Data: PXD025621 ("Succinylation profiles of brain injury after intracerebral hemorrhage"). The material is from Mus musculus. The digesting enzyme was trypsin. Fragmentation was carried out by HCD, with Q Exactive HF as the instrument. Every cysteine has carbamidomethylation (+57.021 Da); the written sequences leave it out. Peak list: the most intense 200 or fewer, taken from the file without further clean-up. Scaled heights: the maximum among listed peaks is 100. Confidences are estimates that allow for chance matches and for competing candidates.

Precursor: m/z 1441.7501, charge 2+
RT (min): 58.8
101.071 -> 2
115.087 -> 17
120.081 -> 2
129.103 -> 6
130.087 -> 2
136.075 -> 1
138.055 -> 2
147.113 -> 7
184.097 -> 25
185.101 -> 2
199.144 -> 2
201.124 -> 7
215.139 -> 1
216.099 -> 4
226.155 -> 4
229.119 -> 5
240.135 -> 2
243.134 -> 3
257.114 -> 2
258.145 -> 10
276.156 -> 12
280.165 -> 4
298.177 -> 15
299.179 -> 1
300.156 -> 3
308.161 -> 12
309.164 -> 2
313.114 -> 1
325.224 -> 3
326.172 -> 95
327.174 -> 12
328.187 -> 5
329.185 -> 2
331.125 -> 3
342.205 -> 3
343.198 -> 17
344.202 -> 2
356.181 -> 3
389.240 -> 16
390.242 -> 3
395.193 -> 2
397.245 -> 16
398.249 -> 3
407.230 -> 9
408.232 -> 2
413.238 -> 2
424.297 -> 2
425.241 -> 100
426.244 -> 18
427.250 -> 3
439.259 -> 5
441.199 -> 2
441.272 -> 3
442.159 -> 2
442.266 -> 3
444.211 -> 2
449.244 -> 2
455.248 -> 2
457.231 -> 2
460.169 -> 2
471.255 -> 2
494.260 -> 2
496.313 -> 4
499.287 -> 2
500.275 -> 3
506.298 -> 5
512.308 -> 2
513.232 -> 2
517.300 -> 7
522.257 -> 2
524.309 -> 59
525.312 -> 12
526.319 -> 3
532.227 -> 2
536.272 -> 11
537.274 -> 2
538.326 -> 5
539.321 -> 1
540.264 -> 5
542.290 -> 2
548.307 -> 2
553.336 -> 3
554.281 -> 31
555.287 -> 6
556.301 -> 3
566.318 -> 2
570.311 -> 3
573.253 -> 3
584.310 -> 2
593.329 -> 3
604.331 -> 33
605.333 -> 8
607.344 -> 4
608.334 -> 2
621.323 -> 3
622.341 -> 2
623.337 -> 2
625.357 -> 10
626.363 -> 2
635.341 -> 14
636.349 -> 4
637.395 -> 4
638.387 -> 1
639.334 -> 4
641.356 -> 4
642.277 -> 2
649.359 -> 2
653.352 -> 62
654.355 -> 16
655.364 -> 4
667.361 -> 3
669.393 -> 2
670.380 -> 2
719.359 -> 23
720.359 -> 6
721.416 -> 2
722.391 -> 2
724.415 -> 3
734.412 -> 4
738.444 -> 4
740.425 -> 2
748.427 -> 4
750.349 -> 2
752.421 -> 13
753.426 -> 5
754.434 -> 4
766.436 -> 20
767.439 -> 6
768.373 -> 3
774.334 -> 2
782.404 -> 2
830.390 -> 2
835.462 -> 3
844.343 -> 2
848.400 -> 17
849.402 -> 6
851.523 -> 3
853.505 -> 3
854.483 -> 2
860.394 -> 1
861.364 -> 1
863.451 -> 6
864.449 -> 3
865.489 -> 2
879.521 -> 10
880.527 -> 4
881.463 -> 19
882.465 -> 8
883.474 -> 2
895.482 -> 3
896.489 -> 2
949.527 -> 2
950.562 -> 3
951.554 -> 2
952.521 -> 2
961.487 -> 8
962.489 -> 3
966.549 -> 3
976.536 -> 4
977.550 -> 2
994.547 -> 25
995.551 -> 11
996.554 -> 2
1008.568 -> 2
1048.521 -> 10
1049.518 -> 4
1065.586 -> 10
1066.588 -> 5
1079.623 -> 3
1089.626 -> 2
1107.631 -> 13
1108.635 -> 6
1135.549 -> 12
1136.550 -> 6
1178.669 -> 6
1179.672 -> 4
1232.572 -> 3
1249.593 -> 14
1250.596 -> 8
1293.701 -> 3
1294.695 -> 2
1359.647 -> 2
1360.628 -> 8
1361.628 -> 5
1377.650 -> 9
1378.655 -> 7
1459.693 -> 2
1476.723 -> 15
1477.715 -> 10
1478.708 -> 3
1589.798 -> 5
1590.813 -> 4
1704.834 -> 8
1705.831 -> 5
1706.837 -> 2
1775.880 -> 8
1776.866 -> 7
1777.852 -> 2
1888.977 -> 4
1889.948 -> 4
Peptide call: DLPK[Succinyl]VVELLADIVQNSSLEDSQIEK - 0.99
Calculated monoisotopic mass: 2881.4808 Da
Error: +1.7 ppm
Intensity explained: 77%
Bonds covered: 23 of 24
Source protein: Cytochrome b-c1 complex subunit 1, mitochondrial (Uqcrc1, Q9CZ13)
Position in protein: 139-163
Organism: Mus musculus
Observed mass: 2881.486 Da
Residues the ladder does not order: D1-L2
Peak annotations:
* 425.241 = internal PK[Succinyl]V
* 326.172 = b3
* 653.352 = b5
* 524.309 = internal PK[Succinyl]VV
* 604.331 = y5
* 554.281 = b4
* 994.547 = b8
* 719.359 = y6
* 766.436 = internal PK[Succinyl]VVEL
* 881.463 = b7
* 426.244 = internal PK[Succinyl]V 13C
* 848.400 = y7
* 654.355 = b5 13C
* 389.240 = y3
* 1476.723 = y13
* 298.177 = a3
* 1249.593 = y11
* 635.341 = b5-H2O
* 752.421 = b6
* 1107.631 = b9
* 525.312 = internal PK[Succinyl]VV 13C
* 276.156 = y2
* 308.161 = b3-H2O
* 327.174 = b3 13C
* 1135.549 = y10
* 536.272 = b4-H2O
* 995.551 = b8 13C
* 258.145 = y2-H2O
* 1477.715 = y13 13C
* 625.357 = a5
* 1048.521 = y9
* 1377.650 = y12
* 1360.628 = y12-NH3
* 605.333 = y5 13C
* 882.465 = b7 13C
* 1775.880 = y16
* 1250.596 = y11 13C
* 1704.834 = y15
* 961.487 = y8
* 201.124 = a2
* 517.300 = y4
* 147.113 = y1
* 1378.655 = y12 13C
* 555.287 = b4 13C
* 767.439 = internal PK[Succinyl]VVEL 13C
* 1178.669 = b10
* 720.359 = y6 13C
* 1108.635 = b9 13C
* 863.451 = b7-H2O
* 129.103 = y1-H2O
* 849.402 = y7 13C
* 1136.550 = y10 13C
* 439.259 = internal LPK[Succinyl]
* 1589.798 = y14
* 753.426 = b6 13C
* 1361.628 = y12-NH3 13C
* 538.326 = internal LPK[Succinyl]V
* 1705.831 = y15 13C
* 229.119 = b2
* 328.187 = internal K[Succinyl]V
* 976.536 = b8-H2O
* 1179.672 = b10 13C
* 1049.518 = y9 13C
* 655.364 = b5 13C2
* 1590.813 = y14 13C
* 754.434 = b6 13C2
* 216.099 = internal SQ
* 734.412 = b6-H2O
* 636.349 = b5-H2O 13C
* 331.125 = internal DSQ
* 427.250 = internal PK[Succinyl]V 13C2
* 342.205 = internal VEL
* 500.275 = y4-NH3
* 966.549 = a8
* 962.489 = y8 13C
* 243.134 = internal EL
* 526.319 = internal PK[Succinyl]VV 13C2
* 1293.701 = b11
* 441.272 = internal VVEL
* 1232.572 = y11-NH3
* 864.449 = b7-H2O 13C
* 300.156 = internal LAD
* 1478.708 = y13 13C2
* 390.242 = y3 13C
* 556.301 = internal K[Succinyl]VVE
* 101.071 = imm. Q
* 830.390 = y7-H2O
* 537.274 = b4-H2O 13C
* 329.185 = internal SQI
* 413.238 = internal LLAD
* 626.363 = a5 13C
* 499.287 = y4-H2O
* 130.087 = y1-NH3
* 1359.647 = y12-H2O
* 996.554 = b8 13C2
* 1294.695 = b11 13C
* 1706.837 = y15 13C2
* 460.169 = internal EDSQ
* 1089.626 = b9-H2O
* 1459.693 = y13-NH3
* 199.144 = internal VV
* 309.164 = b3-H2O 13C
* 883.474 = b7 13C2
* 444.211 = internal DSQI
* 299.179 = a3 13C
* 215.139 = internal EL-CO
* 313.114 = internal DSQ-H2O